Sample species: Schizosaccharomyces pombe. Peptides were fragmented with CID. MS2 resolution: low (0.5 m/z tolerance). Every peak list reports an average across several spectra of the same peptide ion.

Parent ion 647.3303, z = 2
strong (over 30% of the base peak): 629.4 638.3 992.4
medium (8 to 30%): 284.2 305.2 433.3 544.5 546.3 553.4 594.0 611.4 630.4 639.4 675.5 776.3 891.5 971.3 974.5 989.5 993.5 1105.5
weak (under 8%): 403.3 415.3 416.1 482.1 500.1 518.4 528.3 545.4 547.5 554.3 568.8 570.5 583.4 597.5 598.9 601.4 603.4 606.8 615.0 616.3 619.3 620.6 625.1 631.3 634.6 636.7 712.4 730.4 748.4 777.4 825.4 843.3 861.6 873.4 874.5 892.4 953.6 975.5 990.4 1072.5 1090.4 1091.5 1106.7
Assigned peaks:
- 305.2: y3+
- 433.3: y4+
- 546.3: y5+
- 675.5: y6+
- 776.3: y7+
- 891.5: y8+
- 992.4: y9+
- 1105.5: y10+
- 553.4: y10++
- 403.3: b4+
- 518.4: b5+
- 619.3: b6+
- 748.4: b7+
- 989.5: b9+
- 415.3: y4-H2O+
- 528.3: y5-H2O+
- 873.4: y8-H2O+
- 974.5: y9-H2O+
- 544.5: y10-H2O++
- 284.2: b3-H2O+
- 730.4: b7-H2O+
- 1072.5: b10-H2O+
- 638.3: parent-H2O++
- 777.4: y7+ M+1
- 892.4: y8+ M+1
- 990.4: b9+ M+1
- 993.5: y9+ M+1
- 1106.7: y10+ M+1
Putative IDs:
1) STITDTELQTGK: 0.99
Formula: C53H92N14O23
Matched intensity: 63%
Species: Schizosaccharomyces pombe
Order taken from the database: S1-T2, T10-K12